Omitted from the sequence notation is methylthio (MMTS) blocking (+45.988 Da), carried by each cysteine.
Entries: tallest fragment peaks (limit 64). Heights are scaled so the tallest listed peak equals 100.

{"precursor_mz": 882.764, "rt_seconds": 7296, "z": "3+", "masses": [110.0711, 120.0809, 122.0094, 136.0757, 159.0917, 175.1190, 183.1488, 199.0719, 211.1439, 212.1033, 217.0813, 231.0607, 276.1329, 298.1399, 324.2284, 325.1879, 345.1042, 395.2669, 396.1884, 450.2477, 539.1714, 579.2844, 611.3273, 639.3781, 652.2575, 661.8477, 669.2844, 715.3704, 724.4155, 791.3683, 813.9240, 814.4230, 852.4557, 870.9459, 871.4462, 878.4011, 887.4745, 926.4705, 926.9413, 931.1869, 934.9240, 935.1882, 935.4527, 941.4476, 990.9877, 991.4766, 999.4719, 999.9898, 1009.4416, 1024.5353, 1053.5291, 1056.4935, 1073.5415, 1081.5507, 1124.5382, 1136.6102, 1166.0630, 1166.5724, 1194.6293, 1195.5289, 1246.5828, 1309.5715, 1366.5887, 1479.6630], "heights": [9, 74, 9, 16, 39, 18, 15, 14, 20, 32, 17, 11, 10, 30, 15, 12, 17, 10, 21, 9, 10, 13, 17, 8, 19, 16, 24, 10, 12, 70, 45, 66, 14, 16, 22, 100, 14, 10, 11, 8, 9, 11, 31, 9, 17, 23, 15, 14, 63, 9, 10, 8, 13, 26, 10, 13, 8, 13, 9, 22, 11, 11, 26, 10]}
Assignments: {"175.1190": "y1 +R", "450.2477": "y3 +FQ", "579.2844": "y4 +E", "791.3683": "y6 +PD", "396.1884": "y6(2+)", "878.4011": "y7 +S", "1009.4416": "y8 +M", "1195.5289": "y9 +W", "1309.5715": "y10 +N", "1366.5887": "y11 +G", "1479.6630": "y12 +L", "1166.0630": "y22(2+)", "217.0813": "b2 +DT", "639.3781": "b6", "199.0719": "b2-H2O", "298.1399": "b3-H2O", "183.1488": "internal PL-CO", "211.1439": "internal PL", "276.1329": "internal FQ", "324.2284": "internal PLL", "395.2669": "internal PLLA", "120.0809": "imm F", "159.0917": "imm W", "1166.5724": "y22(2+)+i"}
Rank 1: DTVPLLAGGASGQLGNWMSPDEFQR (almost certain)
Modifications: none
Formula: C115H176N32O38S
Backbone bonds with an ion: 13 of 24
Residues whose order the peaks leave open: D1-T2, P4-L6, A7-Q13, P20-D21, F23-Q24

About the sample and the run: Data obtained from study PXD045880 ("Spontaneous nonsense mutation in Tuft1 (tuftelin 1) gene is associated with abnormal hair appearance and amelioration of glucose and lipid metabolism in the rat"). Origin (species): Rattus norvegicus. Sample details: strain: BXH6 recombinant inbred; material: liver; genotype: wild type. Protein cleavage by trypsin. Acquisition details: instrument Orbitrap Exploris 480, fragmentation HCD.